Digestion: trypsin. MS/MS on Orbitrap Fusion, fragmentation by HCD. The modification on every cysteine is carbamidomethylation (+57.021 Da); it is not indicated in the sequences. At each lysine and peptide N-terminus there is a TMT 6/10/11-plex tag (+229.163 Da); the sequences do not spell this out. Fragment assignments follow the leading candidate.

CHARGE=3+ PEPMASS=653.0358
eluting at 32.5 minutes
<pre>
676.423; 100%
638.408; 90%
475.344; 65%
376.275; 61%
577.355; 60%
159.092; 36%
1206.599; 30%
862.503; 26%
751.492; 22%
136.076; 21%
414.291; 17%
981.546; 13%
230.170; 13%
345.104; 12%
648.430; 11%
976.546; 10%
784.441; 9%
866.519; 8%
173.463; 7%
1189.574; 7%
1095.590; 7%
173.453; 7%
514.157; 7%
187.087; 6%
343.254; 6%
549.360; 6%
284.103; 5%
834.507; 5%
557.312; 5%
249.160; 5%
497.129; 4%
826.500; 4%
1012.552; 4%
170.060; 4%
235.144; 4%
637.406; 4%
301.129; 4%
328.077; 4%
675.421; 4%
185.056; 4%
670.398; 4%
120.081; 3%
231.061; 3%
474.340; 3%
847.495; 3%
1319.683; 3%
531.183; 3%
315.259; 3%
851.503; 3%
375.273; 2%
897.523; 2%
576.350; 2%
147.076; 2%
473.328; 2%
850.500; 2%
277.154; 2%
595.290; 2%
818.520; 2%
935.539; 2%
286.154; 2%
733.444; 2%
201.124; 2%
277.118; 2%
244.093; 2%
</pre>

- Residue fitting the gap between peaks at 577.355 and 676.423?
  A gap of 99.068 fits valine (V), residue mass 99.068.

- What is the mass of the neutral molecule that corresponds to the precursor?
  Evaluating 3 × (m/z − 1.00728) gives 1956.086 Da.

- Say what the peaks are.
  imm(Y) at 136.076, imm(W) at 159.092, whole tag at 230.170, internal N(deam)D at 231.061, internal IY-CO at 249.160, internal IY at 277.154, internal VW at 286.154, internal WN at 301.129, a1 at 315.259, b1 at 343.254, internal NN(deam)D at 345.104, y1 at 376.275, b2 at 414.291, y2 at 475.344, internal WNN(deam)D at 531.183, a3 at 549.360, b3 at 577.355, y3 at 638.408, a4 at 648.430, b4 at 676.423, y4 at 751.492, a5 at 834.507, b5 at 862.503, y5 at 866.519, b6 at 976.546, y6 at 981.546, y7 at 1095.590, b8-NH3 at 1189.574, b8 at 1206.599, b9 at 1319.683

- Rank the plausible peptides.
  LAYVWNN(deam)DIYVK
P(correct): 99%

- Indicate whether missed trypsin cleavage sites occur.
  None.

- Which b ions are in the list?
  b1, b2, b3, b4, b5, b6, b8 and b9.

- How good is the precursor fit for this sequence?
  Taking 653.0327 as the calculated m/z, the error equals +4.8 ppm.